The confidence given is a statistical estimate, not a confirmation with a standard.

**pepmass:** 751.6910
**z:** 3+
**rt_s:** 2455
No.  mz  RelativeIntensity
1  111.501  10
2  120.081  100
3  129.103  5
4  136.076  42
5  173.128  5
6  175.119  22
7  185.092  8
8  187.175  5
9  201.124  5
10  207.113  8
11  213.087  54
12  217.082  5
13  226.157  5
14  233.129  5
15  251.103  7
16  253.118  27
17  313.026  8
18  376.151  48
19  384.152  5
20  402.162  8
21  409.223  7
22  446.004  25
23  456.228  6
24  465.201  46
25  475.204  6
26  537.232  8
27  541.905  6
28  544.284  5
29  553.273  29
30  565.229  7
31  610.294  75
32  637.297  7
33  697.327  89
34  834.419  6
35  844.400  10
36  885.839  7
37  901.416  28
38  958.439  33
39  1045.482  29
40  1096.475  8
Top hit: (carb)-ISSSKGSLGGGFSSGGFSGGSFSR (90%)
Mods: carbamylation on the N-terminus; Error: +2.4 ppm; Bonds covered: 9 of 23; From protein: Keratin, type I cytoskeletal 10 (KRT10, P13645); Organism: Homo sapiens; Precursor neutral mass: 2252.051 Da
Interpreted peaks:
* 120.081 = imm F
* 129.103 = a1
* 173.128 = int SL-CO
* 175.119 = y1
* 201.124 = int SL
* 409.223 = y3
* 553.273 = y5
* 610.294 = y6
* 697.327 = y7
* 844.400 = y8
* 901.416 = y9
* 958.439 = y10
* 1045.482 = y11

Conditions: Sample organism: Homo sapiens. The protease used was trypsin. Fragmentation = HCD.